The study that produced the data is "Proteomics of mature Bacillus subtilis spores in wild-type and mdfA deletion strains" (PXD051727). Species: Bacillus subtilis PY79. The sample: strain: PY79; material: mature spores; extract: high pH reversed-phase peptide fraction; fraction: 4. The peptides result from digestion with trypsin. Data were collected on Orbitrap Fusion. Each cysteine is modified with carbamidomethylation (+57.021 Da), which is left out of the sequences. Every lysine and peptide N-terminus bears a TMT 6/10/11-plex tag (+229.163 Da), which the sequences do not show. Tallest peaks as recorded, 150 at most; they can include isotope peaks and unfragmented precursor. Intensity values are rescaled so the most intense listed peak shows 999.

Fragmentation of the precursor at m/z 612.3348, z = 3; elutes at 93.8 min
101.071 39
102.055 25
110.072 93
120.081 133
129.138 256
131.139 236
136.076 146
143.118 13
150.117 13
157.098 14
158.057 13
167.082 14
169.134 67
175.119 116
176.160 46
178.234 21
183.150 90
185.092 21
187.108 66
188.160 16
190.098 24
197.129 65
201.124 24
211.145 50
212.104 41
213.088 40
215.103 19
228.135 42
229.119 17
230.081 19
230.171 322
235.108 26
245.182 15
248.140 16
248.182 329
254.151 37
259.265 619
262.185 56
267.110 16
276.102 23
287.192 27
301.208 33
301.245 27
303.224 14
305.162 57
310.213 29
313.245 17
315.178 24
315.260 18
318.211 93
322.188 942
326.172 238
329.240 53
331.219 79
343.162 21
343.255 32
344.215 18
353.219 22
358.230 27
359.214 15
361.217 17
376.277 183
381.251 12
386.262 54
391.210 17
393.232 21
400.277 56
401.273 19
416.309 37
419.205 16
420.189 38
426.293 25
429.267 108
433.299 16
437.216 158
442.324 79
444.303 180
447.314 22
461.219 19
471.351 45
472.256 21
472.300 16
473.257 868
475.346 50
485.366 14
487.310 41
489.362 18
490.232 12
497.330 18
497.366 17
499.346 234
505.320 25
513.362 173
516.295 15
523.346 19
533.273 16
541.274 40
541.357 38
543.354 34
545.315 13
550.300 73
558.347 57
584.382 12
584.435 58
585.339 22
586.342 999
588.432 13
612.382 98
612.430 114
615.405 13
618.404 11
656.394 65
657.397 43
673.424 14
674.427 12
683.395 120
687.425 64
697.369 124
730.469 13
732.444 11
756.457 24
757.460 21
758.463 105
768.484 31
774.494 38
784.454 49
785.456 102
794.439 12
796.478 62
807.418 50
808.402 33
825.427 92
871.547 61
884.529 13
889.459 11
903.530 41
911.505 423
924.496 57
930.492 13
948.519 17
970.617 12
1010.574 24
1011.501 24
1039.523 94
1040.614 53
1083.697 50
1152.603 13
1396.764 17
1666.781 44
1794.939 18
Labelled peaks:
* 175.119 = y1 +R
* 322.188 = y2 +F
* 437.216 = y3 +N[Deamidated]
* 550.300 = y4 +I
* 697.369 = y5 +F
* 825.427 = y6 +Q
* 924.496 = y7 +V
* 1039.523 = y8 +D
* 1152.603 = y9 +I
* 287.192 = b1 +G
* 358.230 = b2 +A
* 473.257 = b3 +D
* 586.342 = b4 +L
* 683.395 = b5 +P
* 796.478 = b6 +I
* 911.505 = b7 +D
* 1010.574 = b8 +V
* 305.162 = y2-NH3
* 419.205 = y3-H2O
* 420.189 = y3-NH3
* 533.273 = y4-NH3
* 808.402 = y6-NH3
* 558.347 = a4
* 768.484 = a6
* 183.150 = int. LP-CO
* 187.108 = int. DV-CO
* 201.124 = int. DL-CO
* 211.145 = int. LP
* 215.103 = int. DV
* 228.135 = int. VQ
* 229.119 = int. DL
* 326.172 = int. DLP
* 343.162 = int. DVQ
* 490.232 = int. DVQF
* 101.071 = imm. Q
* 120.081 = imm. F
* 230.171 = whole tag
* 129.138 = tag reporter
* 131.139 = tag reporter
Suggested sequence: GADLPIDVQFIN[Deamidated]FR
Confidence: confident
PTMs: deamidation on N12; Monoisotopic mass: 1833.9828 Da; Precursor error: -0.1 ppm; Intensity explained: 53%; From protein: Nucleotide-binding protein BSU11020 (yitK, O06746); Residues: 150-163; Neutral mass: 1833.983 Da; Residues whose order the peaks leave open: none